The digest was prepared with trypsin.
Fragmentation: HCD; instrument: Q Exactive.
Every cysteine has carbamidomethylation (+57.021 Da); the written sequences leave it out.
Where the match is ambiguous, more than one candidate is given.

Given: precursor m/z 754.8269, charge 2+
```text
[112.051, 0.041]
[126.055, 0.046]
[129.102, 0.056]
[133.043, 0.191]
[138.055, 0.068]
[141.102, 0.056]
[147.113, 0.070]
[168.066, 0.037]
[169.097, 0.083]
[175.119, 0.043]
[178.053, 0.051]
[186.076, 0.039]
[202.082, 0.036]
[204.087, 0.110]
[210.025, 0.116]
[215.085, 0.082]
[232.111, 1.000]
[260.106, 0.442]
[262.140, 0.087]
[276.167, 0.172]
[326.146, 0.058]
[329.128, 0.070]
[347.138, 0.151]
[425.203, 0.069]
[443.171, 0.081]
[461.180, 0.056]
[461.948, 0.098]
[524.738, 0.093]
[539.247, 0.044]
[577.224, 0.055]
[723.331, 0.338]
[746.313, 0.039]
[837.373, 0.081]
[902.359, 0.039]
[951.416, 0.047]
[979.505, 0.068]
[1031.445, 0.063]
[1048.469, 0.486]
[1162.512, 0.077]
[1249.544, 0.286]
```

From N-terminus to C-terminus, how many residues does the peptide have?
13 amino acid residues.

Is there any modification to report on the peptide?
No, none.

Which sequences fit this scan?
CVSNPNNPSNYDK - firm, 99%

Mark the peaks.
129.102 y1-H2O | 133.043 a1 | 147.113 y1 | 202.082 int(SN) | 232.111 a2 | 260.106 b2 | 262.140 y2 | 326.146 int(NPN) | 329.128 b3-H2O | 347.138 b3 | 425.203 y3 | 443.171 b4-H2O | 461.180 b4 | 524.738 y9^2 | 539.247 y4 | 577.224 int(PSNYD) | 723.331 y6 | 746.313 precursor-NH3^2 | 837.373 y7 | 951.416 y8 | 1031.445 y9-NH3 | 1048.469 y9 | 1162.512 y10 | 1249.544 y11

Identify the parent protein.
Uncharacterized protein (PLOB_00015851, A0ABN8R918), residues 357 to 369.

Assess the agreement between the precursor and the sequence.
The deviation from the calculated m/z of 754.8254 is +2.0 ppm.

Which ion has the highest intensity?
Peak m/z 232.111 -> a2: the first 2 residues (CV), charge 1+, minus CO.

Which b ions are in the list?
b2, b3 and b4.